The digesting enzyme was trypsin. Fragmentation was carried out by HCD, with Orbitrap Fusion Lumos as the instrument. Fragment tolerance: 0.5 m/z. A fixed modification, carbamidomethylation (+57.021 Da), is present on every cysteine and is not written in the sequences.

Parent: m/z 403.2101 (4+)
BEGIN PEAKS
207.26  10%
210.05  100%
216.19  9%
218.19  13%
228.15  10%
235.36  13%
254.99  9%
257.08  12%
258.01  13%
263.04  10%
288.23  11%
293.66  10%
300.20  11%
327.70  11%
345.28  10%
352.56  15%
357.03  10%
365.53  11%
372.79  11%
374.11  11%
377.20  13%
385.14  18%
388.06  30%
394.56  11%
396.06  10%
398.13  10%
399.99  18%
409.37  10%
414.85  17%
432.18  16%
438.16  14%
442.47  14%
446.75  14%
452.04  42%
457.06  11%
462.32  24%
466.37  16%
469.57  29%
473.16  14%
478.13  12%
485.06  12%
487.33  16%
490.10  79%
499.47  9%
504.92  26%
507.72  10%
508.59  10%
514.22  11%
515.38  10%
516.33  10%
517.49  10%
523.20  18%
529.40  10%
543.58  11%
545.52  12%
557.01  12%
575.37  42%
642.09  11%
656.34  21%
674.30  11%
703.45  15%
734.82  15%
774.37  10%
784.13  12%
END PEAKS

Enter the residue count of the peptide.
14 amino acid residues.

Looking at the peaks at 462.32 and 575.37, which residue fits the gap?
The spacing comes out at 113.05. That corresponds to leucine or isoleucine (L/I), residue mass 113.08.

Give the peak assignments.
ion	m/z
y4	462.32
y5	575.37
y6	703.45
y7	774.37
y7 2+	388.06
y8 2+	469.57
y9 2+	504.92
b2	216.19
b4	473.16

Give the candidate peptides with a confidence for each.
{"KSQEEAYAKLSAER": "very high"}